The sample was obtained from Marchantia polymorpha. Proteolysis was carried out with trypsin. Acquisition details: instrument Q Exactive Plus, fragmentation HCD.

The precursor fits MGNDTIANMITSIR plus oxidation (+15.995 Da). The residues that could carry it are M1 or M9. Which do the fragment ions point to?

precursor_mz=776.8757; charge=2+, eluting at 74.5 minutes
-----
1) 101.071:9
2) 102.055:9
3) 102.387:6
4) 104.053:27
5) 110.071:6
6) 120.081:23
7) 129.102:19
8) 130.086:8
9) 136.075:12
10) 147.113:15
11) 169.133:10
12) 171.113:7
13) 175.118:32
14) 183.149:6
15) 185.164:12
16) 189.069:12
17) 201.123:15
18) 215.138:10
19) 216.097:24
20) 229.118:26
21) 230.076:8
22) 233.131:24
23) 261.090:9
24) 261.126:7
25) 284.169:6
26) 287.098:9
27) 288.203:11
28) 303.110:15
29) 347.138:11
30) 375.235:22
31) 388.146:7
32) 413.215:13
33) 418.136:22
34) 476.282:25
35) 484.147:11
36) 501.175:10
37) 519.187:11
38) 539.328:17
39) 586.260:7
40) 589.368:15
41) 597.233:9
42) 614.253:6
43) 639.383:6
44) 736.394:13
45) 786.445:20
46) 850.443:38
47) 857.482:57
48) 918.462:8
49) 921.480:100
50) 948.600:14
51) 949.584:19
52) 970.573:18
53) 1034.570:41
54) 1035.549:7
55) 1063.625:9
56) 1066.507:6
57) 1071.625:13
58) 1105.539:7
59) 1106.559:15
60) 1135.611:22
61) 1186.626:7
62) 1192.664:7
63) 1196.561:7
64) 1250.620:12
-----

Localized to M9: MGNDTIANM[+15.9949]ITSIR. The evidence from y7 at 850.443, y8 at 921.480 and y9 at 1034.570 fits M9 and not M1.

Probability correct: 99%
Peak identities:
921.480 y8
857.482 y8-64
1034.570 y9
850.443 y7
175.118 y1
104.053 M immonium
476.282 y4
233.131 int M[+15.9949]I-28
418.136 b4
1135.611 y10
375.235 y3
786.445 y7-64
589.368 y5
303.110 b3
201.123 int SI
736.394 y6
1250.620 y11
189.069 b2
288.203 y2
519.187 b5
501.175 b5-18
215.138 int TI
287.098 int GND
230.076 int ND
388.146 int GNDT
261.126 int M[+15.9949]I
614.253 b6-18